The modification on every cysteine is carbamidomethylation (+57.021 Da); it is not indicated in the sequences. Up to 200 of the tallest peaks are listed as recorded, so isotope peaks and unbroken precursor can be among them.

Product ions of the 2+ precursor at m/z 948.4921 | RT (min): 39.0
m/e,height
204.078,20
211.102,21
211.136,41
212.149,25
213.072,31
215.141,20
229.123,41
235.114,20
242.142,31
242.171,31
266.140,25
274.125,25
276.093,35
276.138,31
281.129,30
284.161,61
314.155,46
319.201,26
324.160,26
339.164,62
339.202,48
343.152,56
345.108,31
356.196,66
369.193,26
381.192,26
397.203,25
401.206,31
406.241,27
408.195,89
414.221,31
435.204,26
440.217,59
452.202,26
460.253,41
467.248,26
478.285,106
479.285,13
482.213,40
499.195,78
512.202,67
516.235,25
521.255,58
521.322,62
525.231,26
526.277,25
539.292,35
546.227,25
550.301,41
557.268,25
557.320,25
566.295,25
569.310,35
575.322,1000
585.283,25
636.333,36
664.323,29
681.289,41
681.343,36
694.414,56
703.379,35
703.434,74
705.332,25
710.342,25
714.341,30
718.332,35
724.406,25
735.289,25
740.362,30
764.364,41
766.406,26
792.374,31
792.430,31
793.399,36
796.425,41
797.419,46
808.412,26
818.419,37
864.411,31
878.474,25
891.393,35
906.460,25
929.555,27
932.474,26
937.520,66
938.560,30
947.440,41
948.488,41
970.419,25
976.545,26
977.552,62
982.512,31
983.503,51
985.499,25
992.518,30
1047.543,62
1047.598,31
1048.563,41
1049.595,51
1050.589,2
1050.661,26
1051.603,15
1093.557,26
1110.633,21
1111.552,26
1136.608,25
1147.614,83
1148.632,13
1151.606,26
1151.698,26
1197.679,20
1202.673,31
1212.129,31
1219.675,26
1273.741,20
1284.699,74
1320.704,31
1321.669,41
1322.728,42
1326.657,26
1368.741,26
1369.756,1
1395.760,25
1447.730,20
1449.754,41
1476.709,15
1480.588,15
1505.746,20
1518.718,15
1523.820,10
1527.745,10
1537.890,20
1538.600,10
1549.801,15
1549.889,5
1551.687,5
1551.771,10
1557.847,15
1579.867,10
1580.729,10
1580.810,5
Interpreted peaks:
m/z 478.285: y4
m/z 575.322: y5
m/z 703.434: y6
m/z 937.520: y8
m/z 1197.679: y10
m/z 1284.699: y11
m/z 1557.847: y13
m/z 211.102: b2
m/z 339.164: b3
m/z 499.195: b4
m/z 1321.669: b11
m/z 460.253: y4-H2O
m/z 557.320: y5-H2O
m/z 681.289: b6-H2O
m/z 793.399: b14-NH3 2+
m/z 948.488: precursor 2+
m/z 479.285: y4 iso1
Ranking:
1. (-17.03)-QVQCISFIAYKPPSFK: 0.90
Modified residues: cyclisation to pyroglutamate on the N-terminus
Chemical formula: C90H134N20O23S
Calculated monoisotopic mass: 1894.9651 Da
Explained intensity: 32%
Taxon: Corchorus olitorius
Residues whose order the peaks leave open: Q1-V2, F7-I8, A9-Y10, P13-K16

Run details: Species sampled: Corchorus olitorius. The study builds a reference extracellular matrix (cell wall) proteome of jute seedlings, the stem-rot-susceptible cultivar O-4. The ECM fraction was purified by mechanical disruption and CaCl2 extraction, checked for purity against crude extract and supernatants on 1-D gels, and gel bands of the enriched fraction were identified by LC-MS/MS in three biological replicates. Seedling ECM isolated by grinding, washing, CaCl2 extraction, filtration, concentration and dialysis; 1-D SDS-PAGE, Coomassie staining, in-gel trypsin digestion of bands; Eksigent nanoLC C18 on TripleTOF 6600, positive IDA mode. Sample conditions: strain: O-4; material: seedling. Digest: trypsin. Mass spectrometer used: TripleTOF 6600.